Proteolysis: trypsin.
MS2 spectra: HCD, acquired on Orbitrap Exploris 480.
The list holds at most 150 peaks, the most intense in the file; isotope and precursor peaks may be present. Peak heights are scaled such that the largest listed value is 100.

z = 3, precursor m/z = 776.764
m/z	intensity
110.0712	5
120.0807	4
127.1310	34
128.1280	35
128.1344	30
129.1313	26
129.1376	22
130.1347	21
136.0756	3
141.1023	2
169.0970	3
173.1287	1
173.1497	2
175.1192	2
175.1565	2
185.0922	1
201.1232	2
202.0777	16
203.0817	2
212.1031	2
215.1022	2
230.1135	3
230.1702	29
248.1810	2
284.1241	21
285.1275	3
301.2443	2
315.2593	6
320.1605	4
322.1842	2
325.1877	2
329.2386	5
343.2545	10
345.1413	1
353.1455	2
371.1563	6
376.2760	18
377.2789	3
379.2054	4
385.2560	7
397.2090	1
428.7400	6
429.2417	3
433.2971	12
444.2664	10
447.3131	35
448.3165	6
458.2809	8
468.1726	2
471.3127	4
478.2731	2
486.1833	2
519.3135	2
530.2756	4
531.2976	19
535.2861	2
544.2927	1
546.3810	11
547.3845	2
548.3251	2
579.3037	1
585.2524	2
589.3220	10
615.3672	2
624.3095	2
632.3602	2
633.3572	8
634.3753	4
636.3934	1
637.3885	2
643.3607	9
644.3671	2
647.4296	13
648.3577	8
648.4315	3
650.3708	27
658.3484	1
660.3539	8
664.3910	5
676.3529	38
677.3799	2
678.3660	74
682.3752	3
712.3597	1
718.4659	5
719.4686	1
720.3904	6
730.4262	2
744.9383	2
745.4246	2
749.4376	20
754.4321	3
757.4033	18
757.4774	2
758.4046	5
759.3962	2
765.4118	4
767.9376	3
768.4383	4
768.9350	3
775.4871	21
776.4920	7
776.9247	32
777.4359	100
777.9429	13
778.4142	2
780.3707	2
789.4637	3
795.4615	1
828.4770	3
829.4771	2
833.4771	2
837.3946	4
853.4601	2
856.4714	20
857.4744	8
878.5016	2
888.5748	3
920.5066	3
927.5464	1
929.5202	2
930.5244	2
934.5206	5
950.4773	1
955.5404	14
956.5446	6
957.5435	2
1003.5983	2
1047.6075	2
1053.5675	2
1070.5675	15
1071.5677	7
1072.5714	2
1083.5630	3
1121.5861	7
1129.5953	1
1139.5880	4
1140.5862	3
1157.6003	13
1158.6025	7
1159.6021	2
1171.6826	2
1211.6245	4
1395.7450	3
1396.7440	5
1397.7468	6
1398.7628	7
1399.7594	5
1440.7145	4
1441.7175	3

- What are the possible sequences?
  [TMT6plex]-ENGINVVDSPADIGATVAK[TMT6plex]
How sure: very high, 99%

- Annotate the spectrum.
  reporter ion (127.1310); reporter ion (128.1280); reporter ion (128.1344); reporter ion (129.1313); reporter ion (129.1376); reporter ion (130.1347); int GAT-H2O (212.1031); int GAT (230.1135); intact tag (230.1702); int PAD (284.1241); int PAD isotope (285.1275); int DSPA (371.1563); y(1) (376.2760); y(1) isotope (377.2789); int PADI (397.2090); y(2) (447.3131); y(2) isotope (448.3165); b(3) (530.2756); y(3) (546.3810); y(3) isotope (547.3845); a(4) (615.3672); b(4) (643.3607); b(4) isotope (644.3671); y(4) (647.4296); y(4) isotope (648.4315); y(12)-H2O 2+ (678.3660); y(5) (718.4659); y(5) isotope (719.4686); b(5) (757.4033); y(6)-H2O (757.4774); b(5) isotope (758.4046); a(6) (828.4770); a(6) isotope (829.4771); b(6) (856.4714); b(6) isotope (857.4744); y(7) (888.5748); a(7) (927.5464); b(7) (955.5404); b(7) isotope (956.5446); b(7) 2nd isotope (957.5435); y(8) (1003.5983); b(8) (1070.5675); b(8) isotope (1071.5677); b(8) 2nd isotope (1072.5714); b(9)-H2O (1139.5880); b(9)-H2O isotope (1140.5862); b(9) (1157.6003); b(9) isotope (1158.6025); b(9) 2nd isotope (1159.6021); y(10) (1171.6826); b(12) (1440.7145); b(12) isotope (1441.7175)

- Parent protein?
  Succinate--CoA ligase [ADP-forming] subunit alpha (sucD, A0A1Z3W3T2, Chryseobacterium indologenes), residues 269 to 287 (not unique: other genes encoding it, 1).